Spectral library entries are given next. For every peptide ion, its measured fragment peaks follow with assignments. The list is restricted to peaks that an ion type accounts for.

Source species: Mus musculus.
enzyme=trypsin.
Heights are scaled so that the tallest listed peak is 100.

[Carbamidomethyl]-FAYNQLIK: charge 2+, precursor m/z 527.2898
1. 177.102   100 a1
2. 248.139   44 a2
3. 778.445   40 y6
4. 849.481   22 y7
5. 120.081   21 imm. F
6. 147.113   13 y1
7. 406.172   13 int(YNQ)
8. 615.386   12 y5
9. 129.102   11 y1-H2O
10. 136.076   11 imm. Y
11. 276.134   11 b2
12. 130.086   9 y1-NH3
13. 519.256   9 int(YNQL)
14. 101.071   7 imm. Q
15. 260.196   7 y2
16. 243.108   6 int(NQ)
17. 356.193   6 int(NQL)
18. 681.295   4 b5
19. 373.280   4 y3
20. 501.339   3 y4
21. 278.112   3 int(YN)
22. 242.148   2 int(QL)
23. 553.238   2 b4
Match confidence: 0.85

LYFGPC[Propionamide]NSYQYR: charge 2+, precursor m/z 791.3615
1. 338.181   100 y2
2. 249.159   71 a2
3. 136.076   61 imm. Y
4. 1158.498   59 y9
5. 551.244   56 y8²⁺
6. 277.154   44 b2
7. 1101.475   39 y8
8. 158.092   36 y1-NH3
9. 175.119   34 y1
10. 1305.571   31 y10
11. 830.375   28 y6
12. 120.081   25 imm. F
13. 716.332   20 y5
14. 1004.427   19 y7
15. 629.306   16 y4
16. 542.730   11 y8-NH3²⁺
17. 579.752   10 y9²⁺
18. 466.240   10 y3
Match confidence: 0.90